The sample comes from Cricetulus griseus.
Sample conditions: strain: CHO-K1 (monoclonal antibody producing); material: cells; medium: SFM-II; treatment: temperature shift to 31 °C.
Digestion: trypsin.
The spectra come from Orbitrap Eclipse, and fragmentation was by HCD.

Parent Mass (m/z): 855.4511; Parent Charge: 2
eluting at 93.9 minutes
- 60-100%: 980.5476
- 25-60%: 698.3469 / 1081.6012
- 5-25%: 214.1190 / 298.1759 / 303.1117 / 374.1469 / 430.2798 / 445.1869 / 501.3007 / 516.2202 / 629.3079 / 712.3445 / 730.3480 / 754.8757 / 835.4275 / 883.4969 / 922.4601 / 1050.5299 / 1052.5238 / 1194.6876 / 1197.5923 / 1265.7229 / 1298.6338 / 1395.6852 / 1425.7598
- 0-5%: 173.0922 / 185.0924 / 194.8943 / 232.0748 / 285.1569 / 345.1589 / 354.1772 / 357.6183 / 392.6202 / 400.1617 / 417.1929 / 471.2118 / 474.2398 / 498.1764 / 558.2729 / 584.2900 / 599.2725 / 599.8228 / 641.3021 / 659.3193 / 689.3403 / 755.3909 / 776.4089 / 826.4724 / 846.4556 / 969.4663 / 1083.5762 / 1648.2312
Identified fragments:
m/z 430.2798: y4
m/z 826.4724: y8
m/z 883.4969: y9
m/z 980.5476: y10
m/z 1081.6012: y11
m/z 1194.6876: y12
m/z 1265.7229: y13
m/z 1425.7598: y14
m/z 214.1190: b3
m/z 285.1569: b4
m/z 445.1869: b5
m/z 516.2202: b6
m/z 629.3079: b7
m/z 730.3480: b8
m/z 712.3445: b8-H2O
m/z 417.1929: a5
m/z 846.4556: precursor-H2O²⁺
m/z 232.0748: AC(cam) internal
m/z 303.1117: AAC(cam) internal
m/z 345.1589: C(cam)AL internal
m/z 374.1469: AAAC(cam) internal
Best match: AAAAC(cam)ALTPGPLADLAAR
Conf.: 99%
Monoisotopic mass: 1708.8930 Da
Explained intensity: 56%
Cleavages seen: 9 of 17
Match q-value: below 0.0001
Residues the ladder does not order: P11-D14, L15-R18
Probable co-eluting peptide: TTLPTFQSPEFSVTR, charge 2, m/z 855.94; its peaks: y7 835.4275, y8 922.4601, y9 1050.5299, y10 1197.5923, y11 1298.6338, y12 1395.6852